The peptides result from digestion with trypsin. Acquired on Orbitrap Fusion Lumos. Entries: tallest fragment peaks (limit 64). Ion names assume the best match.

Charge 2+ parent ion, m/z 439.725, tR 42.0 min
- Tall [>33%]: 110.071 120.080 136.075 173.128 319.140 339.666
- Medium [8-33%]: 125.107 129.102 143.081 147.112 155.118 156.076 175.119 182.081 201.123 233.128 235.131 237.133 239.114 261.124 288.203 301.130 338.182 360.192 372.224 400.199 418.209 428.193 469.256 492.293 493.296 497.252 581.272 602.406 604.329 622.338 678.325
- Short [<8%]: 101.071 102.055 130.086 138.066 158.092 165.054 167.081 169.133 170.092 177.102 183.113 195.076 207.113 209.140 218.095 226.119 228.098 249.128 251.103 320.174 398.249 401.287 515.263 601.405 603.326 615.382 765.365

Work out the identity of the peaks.
y1 at 182.081, y2 at 319.140, y3 at 418.209, y4 at 581.272, y5 at 678.325, y5^2 at 339.666, y6 at 765.365, b2 at 201.123, y2-H2O at 301.130, y3-H2O at 400.199, b2-H2O at 183.113, a2 at 173.128, int(VH-CO) at 209.140, int(PY-CO) at 233.128, int(VH) at 237.133, int(PY) at 261.124, int(PYV) at 360.192, int(PYVH) at 497.252, immonium H at 110.071, immonium Y at 136.075

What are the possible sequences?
{"LSPYVHY": "99%"}

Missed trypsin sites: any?
Missed cleavages: none.

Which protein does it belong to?
Neural cell adhesion molecule L1 (L1CAM, A0A6J2EEB5), residues 679 to 685.

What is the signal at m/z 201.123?
Peak m/z 201.123 -> b2: the first 2 residues (LS), charge 1+.